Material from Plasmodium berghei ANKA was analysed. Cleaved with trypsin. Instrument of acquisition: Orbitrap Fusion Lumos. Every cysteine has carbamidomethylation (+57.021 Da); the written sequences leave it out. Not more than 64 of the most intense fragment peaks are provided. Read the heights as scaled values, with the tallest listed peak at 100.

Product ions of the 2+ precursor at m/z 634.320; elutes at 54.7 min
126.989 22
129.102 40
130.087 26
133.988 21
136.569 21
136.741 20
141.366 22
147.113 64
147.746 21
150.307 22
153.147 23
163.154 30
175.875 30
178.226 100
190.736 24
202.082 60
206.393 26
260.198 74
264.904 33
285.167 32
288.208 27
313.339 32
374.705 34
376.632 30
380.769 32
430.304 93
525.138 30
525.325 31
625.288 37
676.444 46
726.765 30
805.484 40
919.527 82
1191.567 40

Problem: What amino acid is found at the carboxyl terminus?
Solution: K (lysine).

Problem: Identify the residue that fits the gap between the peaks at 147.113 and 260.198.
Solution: Observed difference: 113.085. Matching residue: leucine or isoleucine (L/I). Residue mass: 113.084.

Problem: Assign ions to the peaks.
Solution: 147.113 y1, 260.198 y2, 430.304 y4, 676.444 y6, 805.484 y7, 919.527 y8, 202.082 b2, 129.102 y1-H2O, 130.087 y1-NH3

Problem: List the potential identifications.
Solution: SNM(+15.99)NEFVGIIK
P(correct): 99%

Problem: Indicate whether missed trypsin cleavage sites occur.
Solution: Zero.

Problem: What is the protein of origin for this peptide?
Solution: Serine repeat antigen 2 (PBANKA_0305000, A0A509AHK5), residues 764 to 774.